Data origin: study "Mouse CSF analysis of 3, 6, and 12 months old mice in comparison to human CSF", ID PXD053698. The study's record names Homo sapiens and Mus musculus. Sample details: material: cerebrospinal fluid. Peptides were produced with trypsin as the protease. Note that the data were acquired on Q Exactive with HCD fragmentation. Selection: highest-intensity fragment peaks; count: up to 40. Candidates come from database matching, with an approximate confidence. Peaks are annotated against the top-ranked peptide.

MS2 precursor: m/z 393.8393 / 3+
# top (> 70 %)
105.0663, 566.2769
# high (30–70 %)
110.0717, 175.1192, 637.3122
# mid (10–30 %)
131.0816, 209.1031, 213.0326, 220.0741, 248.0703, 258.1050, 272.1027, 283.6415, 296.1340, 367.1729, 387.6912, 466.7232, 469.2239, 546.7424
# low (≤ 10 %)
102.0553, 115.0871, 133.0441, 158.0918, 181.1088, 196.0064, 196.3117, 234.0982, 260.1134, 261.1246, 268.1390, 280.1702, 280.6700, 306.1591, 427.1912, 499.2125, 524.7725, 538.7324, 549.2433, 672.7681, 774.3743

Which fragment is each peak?
* 175.1192 = y1 +R
* 306.1591 = y2 +M
* 469.2239 = y3 +Y
* 566.2769 = y4 +P
* 283.6415 = y4^2+
* 637.3122 = y5 +A
* 774.3743 = y6 +H
* 387.6912 = y6^2+
* 466.7232 = y8^2+ +GT
* 546.7424 = y9^2+ +C[Carbamidomethyl]
* 248.0703 = b2 +SC[Carbamidomethyl]
* 272.1027 = b5^2+ +GTH
* 158.0918 = y1-NH3
* 549.2433 = y4-NH3
* 220.0741 = a2
* 181.1088 = int(HA-CO)
* 209.1031 = int(HA)
* 261.1246 = int(PY)
* 296.1340 = int(GTH)
* 367.1729 = int(GTHA)
* 110.0717 = immonium H
* 133.0441 = immonium C(cam)

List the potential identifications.
SC[Carbamidomethyl]GTHAPYMR
Certainty: 99%

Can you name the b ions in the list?
b2 and b5.

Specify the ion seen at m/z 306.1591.
Ion: y2. m/z: 306.1591. Corresponds to the last 2 residues (MR), charge 1+.